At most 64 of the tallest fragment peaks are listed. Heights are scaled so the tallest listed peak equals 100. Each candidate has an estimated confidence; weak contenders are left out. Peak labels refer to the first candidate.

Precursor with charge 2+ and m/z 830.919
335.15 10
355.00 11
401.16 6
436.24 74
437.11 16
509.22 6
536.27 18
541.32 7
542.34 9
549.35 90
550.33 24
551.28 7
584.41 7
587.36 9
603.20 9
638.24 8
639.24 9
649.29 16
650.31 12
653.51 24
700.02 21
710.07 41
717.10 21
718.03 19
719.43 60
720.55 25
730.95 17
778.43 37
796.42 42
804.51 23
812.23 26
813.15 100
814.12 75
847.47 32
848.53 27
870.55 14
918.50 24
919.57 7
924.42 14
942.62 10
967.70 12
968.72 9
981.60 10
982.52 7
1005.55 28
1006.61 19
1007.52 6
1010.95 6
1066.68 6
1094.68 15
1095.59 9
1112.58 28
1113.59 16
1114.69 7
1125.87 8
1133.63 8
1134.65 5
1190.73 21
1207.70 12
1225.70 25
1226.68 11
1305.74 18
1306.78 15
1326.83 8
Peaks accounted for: {"y2": 335.15, "y3": 436.24, "y4": 549.35, "y6": 719.43, "y7": 847.47, "y8": 918.50, "y9": 1005.55, "y10": 1133.63, "y11": 1190.73, "y12": 1305.74, "y12++": 653.51, "y13++": 710.07, "b9": 942.62, "b11": 1112.58, "b12": 1225.70, "b13": 1326.83, "b6-H2O": 638.24, "b6-NH3": 639.24, "b8-H2O": 796.42, "b9-H2O": 924.42, "b11-H2O": 1094.68, "b12-H2O": 1207.70, "y3 M+1": 437.11, "y4 M+1": 550.33, "y6 M+1": 720.55, "y8 M+1": 919.57, "y9 M+1": 1006.61, "b11 M+1": 1113.59, "y10 M+1": 1134.65, "b12 M+1": 1226.68, "y12 M+1": 1306.78}
Candidates, best first:
  ELLN[+0.9840]GQSAQGIITC[+57.0215]R: high
  ELLNGQ[+0.9840]SAQGIITC[+57.0215]R: very low
Same sequence; the site is what is uncertain.
PTMs: deamidation on N4 and carbamidomethylation on C14
Calculated monoisotopic mass: 1659.8250 Da
Backbone bonds with an ion: 11 of 14
Source protein: Glycerol-3-phosphate dehydrogenase [NAD(+)] 2, mitochondrial (GPD2, P41911)

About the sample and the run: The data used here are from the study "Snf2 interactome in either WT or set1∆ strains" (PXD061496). The biological material was derived from Saccharomyces cerevisiae. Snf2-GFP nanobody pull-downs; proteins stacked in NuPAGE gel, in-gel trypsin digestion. Sample conditions: material: Snf2-GFP affinity purification; extract: GFP nanobody pull-down, in-gel trypsin digest. Cleavage enzyme: trypsin. Mass spectrometer: Orbitrap Fusion. Fragment m/z values are accurate only to about 0.5.